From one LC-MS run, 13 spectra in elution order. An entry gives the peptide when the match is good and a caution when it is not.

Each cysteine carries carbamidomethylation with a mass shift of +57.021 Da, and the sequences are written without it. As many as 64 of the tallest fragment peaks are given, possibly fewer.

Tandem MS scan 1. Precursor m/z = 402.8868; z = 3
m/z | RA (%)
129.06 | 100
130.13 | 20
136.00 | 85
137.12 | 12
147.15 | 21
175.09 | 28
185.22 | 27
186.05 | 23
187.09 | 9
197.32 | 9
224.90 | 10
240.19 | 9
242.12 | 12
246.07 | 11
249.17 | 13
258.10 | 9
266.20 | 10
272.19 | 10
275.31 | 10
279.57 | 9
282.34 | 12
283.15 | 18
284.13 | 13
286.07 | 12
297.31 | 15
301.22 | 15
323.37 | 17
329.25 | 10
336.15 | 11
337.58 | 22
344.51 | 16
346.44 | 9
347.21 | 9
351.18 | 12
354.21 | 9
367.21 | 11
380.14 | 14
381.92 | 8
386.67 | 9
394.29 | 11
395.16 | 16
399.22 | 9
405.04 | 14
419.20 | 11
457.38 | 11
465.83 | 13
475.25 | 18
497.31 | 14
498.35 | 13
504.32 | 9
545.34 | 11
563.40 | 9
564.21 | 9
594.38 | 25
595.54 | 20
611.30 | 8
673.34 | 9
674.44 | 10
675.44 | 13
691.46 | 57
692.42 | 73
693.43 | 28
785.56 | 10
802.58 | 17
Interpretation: no peptide assigned

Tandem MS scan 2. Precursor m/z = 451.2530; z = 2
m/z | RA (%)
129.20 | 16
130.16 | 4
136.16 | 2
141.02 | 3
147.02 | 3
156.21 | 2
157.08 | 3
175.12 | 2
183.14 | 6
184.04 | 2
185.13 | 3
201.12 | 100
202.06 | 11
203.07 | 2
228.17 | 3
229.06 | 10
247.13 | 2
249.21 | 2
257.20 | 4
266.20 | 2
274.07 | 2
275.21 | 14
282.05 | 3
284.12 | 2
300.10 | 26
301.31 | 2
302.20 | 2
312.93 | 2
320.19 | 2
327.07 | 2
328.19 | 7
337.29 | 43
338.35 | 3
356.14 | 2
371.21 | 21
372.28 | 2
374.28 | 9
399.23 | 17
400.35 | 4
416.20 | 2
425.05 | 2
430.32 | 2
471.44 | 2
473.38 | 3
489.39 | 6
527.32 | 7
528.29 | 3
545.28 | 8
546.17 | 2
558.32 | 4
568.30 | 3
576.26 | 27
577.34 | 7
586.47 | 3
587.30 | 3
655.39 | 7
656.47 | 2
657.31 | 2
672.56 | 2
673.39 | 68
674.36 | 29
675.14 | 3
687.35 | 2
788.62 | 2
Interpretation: DLPSDVKK
Probability correct: 95%
Competing matches: none
Molecular formula: C39H68N10O14; Calculated mass: 900.4916 Da; Order not fixed by the main ion series: D1-L2
Fragment matches: 147.02 [y1]; 275.21 [y2]; 374.28 [y3]; 489.39 [y4]; 576.26 [y5]; 673.39 [y6]; 337.29 [y6^2]; 229.06 [b2]; 129.20 [y1-H2O]; 257.20 [y2-H2O]; 558.32 [y5-H2O]; 655.39 [y6-H2O]; 201.12 [a2]; 577.34 [y5 isotope]; 674.36 [y6 isotope]

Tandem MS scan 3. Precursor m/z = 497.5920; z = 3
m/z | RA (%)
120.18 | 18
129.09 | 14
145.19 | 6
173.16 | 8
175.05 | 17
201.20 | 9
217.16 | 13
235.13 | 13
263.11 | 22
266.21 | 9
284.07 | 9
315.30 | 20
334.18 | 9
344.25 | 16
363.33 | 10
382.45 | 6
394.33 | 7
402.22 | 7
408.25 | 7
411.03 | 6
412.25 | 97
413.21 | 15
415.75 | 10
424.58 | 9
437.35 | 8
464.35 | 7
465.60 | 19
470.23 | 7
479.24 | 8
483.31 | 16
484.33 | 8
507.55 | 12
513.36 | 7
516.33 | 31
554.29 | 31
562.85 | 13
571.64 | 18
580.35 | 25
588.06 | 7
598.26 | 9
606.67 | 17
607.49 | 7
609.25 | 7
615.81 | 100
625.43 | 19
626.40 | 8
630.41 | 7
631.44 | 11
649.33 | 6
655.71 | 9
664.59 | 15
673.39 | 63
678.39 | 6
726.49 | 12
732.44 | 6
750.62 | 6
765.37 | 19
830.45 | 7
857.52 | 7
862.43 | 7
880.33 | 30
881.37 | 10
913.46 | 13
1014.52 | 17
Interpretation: no confident match

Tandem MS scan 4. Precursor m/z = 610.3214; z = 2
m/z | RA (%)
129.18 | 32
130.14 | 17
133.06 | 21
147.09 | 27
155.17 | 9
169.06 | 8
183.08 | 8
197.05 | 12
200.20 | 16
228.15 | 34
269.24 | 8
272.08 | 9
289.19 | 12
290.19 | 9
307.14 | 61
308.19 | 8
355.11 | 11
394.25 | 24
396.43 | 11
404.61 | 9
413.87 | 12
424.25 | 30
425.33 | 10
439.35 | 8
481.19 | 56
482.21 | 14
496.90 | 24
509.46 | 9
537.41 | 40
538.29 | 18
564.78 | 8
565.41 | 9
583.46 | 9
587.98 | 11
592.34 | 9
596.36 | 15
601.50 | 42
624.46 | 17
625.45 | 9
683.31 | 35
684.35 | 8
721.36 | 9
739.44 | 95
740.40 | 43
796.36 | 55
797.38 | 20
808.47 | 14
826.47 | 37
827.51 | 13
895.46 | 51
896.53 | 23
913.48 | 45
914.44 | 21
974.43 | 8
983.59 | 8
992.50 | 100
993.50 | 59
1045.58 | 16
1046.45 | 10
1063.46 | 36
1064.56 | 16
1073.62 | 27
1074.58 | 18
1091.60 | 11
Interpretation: unassigned

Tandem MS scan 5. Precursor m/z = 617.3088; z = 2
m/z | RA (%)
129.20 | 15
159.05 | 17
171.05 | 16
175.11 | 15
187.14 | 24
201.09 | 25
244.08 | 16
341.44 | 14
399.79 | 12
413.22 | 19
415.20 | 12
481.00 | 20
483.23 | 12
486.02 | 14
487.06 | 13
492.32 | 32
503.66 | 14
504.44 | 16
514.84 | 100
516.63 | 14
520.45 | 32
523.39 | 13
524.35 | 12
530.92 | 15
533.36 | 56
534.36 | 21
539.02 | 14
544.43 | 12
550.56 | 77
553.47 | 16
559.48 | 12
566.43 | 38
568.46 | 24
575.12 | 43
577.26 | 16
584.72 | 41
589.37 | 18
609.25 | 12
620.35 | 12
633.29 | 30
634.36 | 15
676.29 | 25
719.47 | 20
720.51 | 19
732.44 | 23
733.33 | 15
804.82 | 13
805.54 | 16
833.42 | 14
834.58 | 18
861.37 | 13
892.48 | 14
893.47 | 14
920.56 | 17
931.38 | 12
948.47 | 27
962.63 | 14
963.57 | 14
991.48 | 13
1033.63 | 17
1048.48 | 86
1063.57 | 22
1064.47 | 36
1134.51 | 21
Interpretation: VADDNSVSVTAR
Probability correct: 90%
Competing matches: none
Molecular formula: C49H84N16O21; Calculated mass: 1232.5997 Da; Order not fixed by the main ion series: S6-V7, S8-A11
Fragment matches: 175.11 [y1]; 533.36 [y5]; 719.47 [y7]; 833.42 [y8]; 948.47 [y9]; 1063.57 [y10]; 1134.51 [y11]; 171.05 [b2]; 534.36 [y5 isotope]

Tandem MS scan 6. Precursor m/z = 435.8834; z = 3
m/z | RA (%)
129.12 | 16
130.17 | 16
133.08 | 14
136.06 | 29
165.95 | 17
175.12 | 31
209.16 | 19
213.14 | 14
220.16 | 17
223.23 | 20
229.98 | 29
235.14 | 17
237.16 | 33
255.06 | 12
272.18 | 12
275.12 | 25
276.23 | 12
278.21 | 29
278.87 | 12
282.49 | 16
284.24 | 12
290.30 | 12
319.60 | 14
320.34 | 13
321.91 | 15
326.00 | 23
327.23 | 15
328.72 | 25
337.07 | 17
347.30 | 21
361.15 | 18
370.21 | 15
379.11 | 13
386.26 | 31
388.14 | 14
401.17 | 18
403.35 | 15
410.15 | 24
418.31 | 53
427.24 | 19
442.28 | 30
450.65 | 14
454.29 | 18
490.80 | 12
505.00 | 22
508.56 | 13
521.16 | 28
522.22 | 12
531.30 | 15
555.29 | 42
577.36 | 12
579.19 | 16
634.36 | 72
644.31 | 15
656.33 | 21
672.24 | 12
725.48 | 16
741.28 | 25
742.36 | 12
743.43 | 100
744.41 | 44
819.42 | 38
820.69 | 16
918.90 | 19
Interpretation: CNIVYTHAATR
Probability correct: 99%
Competing matches: none
Molecular formula: C55H88N18O17S; Calculated mass: 1304.6296 Da; Order not fixed by the main ion series: C1-N2, A9-T10
Fragment matches: 175.12 [y1]; 347.30 [y3]; 418.31 [y4]; 555.29 [y5]; 278.21 [y5^2]; 656.33 [y6]; 328.72 [y6^2]; 819.42 [y7]; 410.15 [y7^2]; 275.12 [b2]; 388.14 [b3]; 370.21 [b3-H2O]; 133.08 [a1]; 136.06 [imm. Y]

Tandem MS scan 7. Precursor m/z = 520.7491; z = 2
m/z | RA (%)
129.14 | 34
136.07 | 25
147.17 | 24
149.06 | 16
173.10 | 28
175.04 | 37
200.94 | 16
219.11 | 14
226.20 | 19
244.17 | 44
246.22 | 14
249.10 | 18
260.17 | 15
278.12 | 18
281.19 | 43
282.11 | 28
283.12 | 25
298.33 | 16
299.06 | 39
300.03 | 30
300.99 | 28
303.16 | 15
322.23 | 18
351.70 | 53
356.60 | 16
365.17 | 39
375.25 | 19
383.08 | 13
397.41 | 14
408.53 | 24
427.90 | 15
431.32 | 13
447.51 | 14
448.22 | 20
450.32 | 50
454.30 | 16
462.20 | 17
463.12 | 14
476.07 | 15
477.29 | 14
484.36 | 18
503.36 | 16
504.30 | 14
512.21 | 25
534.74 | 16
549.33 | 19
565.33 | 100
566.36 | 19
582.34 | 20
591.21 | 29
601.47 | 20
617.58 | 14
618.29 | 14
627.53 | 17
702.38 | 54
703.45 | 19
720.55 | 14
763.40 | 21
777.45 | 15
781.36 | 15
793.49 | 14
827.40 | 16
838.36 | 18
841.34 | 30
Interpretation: (-17.03)-QNIHDQFR
Probability correct: 80%
Competing matches: none
Fragment matches: 175.04 [y1]; 450.32 [y3]; 565.33 [y4]; 702.38 [y5]; 351.70 [y5^2]; 226.20 [b2]; 591.21 [b5]; 322.23 [y2 or b3-NH3]; 566.36 [y4 isotope]; 703.45 [y5 isotope]

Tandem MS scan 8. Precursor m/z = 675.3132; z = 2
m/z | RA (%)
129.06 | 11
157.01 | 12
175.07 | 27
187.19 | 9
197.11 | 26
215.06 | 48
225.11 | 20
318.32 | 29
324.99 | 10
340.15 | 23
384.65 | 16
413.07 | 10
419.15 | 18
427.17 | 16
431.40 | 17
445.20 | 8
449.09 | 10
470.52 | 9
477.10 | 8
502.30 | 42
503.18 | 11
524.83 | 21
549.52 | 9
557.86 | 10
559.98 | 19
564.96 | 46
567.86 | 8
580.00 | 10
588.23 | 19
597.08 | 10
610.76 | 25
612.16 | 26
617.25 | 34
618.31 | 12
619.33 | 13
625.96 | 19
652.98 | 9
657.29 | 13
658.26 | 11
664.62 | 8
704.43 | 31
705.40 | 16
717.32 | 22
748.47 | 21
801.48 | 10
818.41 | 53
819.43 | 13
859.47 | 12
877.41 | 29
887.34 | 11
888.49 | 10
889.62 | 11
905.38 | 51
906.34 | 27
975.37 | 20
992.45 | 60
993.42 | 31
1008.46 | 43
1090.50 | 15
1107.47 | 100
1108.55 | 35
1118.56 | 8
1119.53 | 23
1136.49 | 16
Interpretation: SDIEDGSDRLDK
Probability correct: 25%
Competing matches: none
Fragment matches: 905.38 [y8]; 445.20 [b4]; 617.25 [b6]; 704.43 [b7]; 975.37 [b9]; 129.06 [y1-H2O]; 427.17 [b4-H2O]; 175.07 [a2]; 618.31 [b6 isotope]; 705.40 [b7 isotope]; 906.34 [y8 isotope]

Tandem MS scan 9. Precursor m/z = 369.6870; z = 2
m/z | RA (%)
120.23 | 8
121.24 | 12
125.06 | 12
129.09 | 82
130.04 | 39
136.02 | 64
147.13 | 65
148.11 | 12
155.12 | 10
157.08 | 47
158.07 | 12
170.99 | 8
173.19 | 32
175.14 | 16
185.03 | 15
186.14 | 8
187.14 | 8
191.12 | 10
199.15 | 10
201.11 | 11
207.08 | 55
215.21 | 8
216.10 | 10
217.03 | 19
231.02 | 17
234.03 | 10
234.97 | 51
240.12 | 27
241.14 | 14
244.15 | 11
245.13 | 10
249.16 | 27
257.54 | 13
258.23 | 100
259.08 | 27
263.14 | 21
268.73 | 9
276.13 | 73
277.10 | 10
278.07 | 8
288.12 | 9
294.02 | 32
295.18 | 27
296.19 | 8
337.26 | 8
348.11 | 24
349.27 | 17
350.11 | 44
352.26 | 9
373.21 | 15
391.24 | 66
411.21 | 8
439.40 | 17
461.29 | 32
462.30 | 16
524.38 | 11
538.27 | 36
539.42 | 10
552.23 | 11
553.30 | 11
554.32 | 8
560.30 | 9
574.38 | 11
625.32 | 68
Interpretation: unknown

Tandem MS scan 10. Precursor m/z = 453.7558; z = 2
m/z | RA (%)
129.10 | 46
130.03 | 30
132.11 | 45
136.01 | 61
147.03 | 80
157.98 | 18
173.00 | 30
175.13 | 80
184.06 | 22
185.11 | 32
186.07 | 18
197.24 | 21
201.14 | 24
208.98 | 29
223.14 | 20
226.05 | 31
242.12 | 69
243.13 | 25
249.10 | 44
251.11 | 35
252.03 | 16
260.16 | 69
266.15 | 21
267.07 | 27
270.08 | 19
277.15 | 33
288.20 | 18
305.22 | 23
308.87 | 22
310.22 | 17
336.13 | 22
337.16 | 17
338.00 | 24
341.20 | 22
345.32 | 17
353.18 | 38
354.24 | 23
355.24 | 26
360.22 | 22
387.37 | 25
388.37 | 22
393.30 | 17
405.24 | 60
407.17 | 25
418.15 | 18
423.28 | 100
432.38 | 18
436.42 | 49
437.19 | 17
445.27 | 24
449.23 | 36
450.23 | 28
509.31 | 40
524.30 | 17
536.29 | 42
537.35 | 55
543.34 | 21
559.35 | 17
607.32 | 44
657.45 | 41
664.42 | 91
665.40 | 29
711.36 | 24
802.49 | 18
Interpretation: NQGAIYLK
Probability correct: 95%
Competing matches: none
Molecular formula: C41H67N11O12; Calculated mass: 905.4971 Da; Order not fixed by the main ion series: N1-Q2
Fragment matches: 147.03 [y1]; 260.16 [y2]; 423.28 [y3]; 536.29 [y4]; 607.32 [y5]; 664.42 [y6]; 129.10 [y1-H2O]; 242.12 [y2-H2O]; 405.24 [y3-H2O]; 226.05 [b2-NH3]; 136.01 [imm. Y]; 665.40 [y6 isotope]

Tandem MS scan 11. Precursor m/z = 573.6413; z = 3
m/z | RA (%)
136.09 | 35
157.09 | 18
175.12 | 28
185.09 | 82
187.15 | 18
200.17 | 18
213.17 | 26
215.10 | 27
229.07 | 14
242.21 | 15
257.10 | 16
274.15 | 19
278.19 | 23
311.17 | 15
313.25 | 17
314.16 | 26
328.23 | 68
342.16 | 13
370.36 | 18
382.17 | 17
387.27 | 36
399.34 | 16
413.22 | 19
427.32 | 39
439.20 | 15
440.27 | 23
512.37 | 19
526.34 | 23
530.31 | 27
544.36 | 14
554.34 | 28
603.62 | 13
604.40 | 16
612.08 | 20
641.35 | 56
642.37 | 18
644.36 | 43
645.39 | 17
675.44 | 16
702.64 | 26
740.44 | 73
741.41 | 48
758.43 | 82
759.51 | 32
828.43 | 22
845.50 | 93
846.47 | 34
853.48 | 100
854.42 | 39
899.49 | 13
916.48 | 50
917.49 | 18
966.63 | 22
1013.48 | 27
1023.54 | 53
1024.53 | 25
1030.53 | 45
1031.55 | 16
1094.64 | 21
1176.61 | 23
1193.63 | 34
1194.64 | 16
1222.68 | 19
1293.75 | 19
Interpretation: none found

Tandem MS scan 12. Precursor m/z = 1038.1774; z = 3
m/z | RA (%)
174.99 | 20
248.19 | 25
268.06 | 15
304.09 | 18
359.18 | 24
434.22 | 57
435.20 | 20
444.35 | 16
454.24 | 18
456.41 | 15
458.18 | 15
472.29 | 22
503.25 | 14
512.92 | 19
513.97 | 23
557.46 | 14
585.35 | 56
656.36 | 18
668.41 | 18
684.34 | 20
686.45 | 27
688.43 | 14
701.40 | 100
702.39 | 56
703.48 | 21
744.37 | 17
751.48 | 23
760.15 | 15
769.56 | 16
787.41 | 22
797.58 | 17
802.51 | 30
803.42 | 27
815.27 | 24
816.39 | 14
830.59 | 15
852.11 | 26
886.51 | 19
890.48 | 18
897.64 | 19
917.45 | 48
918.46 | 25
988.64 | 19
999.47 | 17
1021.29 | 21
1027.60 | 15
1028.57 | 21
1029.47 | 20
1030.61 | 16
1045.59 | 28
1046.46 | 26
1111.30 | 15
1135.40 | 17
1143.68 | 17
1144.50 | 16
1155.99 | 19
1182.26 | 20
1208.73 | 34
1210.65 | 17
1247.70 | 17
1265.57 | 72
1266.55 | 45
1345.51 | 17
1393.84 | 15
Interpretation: TTPGGFLITEATGVSDTAQGYQDTPGIWTK
Probability correct: 90%
Competing matches: none
Molecular formula: C138H210N34O48; Calculated mass: 3111.5037 Da; Order not fixed by the main ion series: T1-I8, T9-Q19, P25-I27, T29-K30
Fragment matches: 248.19 [y2]; 434.22 [y3]; 701.40 [y6]; 802.51 [y7]; 917.45 [y8]; 1045.59 [y9]; 1208.73 [y10]; 1265.57 [y11]; 787.41 [b8]; 1155.99 [b23^2]; 684.34 [y6-NH3]; 656.36 [b7-H2O]; 999.47 [b10-H2O]; 435.20 [y3 isotope]; 702.39 [y6 isotope]; 918.46 [y8 isotope]; 1266.55 [y11 isotope]

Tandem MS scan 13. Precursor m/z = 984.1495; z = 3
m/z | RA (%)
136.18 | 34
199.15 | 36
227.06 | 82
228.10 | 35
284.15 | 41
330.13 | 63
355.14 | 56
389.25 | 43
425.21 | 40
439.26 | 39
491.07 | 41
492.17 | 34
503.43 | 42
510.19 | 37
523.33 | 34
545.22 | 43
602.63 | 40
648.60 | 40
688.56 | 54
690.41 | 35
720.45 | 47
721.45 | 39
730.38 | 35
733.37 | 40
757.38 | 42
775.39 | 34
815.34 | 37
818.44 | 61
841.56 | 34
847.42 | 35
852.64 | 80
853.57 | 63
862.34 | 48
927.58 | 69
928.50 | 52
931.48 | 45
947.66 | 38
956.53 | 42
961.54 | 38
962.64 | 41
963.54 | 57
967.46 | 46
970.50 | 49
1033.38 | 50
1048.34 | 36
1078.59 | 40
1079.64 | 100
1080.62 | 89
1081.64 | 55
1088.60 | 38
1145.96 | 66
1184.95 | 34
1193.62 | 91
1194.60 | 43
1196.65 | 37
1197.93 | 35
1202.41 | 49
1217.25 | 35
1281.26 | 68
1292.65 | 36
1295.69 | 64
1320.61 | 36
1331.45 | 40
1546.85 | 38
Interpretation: unidentified

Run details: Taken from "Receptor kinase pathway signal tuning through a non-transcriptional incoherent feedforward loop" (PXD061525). This sample is of Arabidopsis thaliana origin. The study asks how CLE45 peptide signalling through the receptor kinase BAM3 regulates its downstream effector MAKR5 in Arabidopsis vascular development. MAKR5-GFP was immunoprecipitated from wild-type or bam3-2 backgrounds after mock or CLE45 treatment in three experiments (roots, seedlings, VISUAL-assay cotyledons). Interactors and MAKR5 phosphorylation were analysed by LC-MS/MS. Experimental condition: treatment: CLE45 peptide; material: roots; dose: 20 nM; time: 3 h treatment; extract: anti-GFP immunoprecipitate, gel lane 15-250 kDa. Digest: trypsin. MS/MS acquired on Orbitrap Fusion. Fragment tolerance: 0.5 m/z.